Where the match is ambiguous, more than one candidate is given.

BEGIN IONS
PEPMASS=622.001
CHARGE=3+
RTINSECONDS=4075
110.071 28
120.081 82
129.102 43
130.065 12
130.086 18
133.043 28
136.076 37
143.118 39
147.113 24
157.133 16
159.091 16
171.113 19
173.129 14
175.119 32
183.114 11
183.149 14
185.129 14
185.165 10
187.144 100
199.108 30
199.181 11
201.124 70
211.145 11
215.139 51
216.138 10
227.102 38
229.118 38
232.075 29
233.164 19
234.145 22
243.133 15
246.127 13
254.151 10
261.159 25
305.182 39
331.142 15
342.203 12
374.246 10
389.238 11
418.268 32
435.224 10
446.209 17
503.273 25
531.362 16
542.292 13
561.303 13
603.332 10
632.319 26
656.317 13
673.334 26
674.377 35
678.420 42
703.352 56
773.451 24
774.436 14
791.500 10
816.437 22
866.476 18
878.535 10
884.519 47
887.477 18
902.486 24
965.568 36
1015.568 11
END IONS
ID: TLAC[+57.0215]LNPESSLFIIASK
Estimated probability: 99%
Also possible: -
Modifications: carbamidomethylation on C4
Elemental formula: C83H138N20O26S
Monoisotopic mass: 1862.9812 Da
Intensity explained: 42%
Cleavages seen: 11 of 16
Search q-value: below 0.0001
Source protein: Glucose-6-phosphate isomerase (GPI, Q9N1E2)
Location: 195-211
Organism: Oryctolagus cuniculus
Residues whose order the peaks leave open: T1-L2, A3-C4, L5-N6, P7-E8, F12-I13
Ions assigned: y1 = 147.113, y2 = 234.145, y3 = 305.182, y4 = 418.268, y6 = 678.420, y7 = 791.500, y8 = 878.535, y9 = 965.568, b2 = 215.139, b4 = 446.209, b6 = 673.334, y1-18 = 129.102, y1-17 = 130.086, y2-18 = 216.138, y4-17^2 = 201.124, a2 = 187.144, int(LFI) = 374.246, int(SSLF) = 435.224, imm(F) = 120.081, imm(C(cam)) = 133.043

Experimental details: Species: Oryctolagus cuniculus. The sample: material: brain-derived extracellular vesicles. For digestion, trypsin was used. For these measurements the instrument was Orbitrap Exploris 240.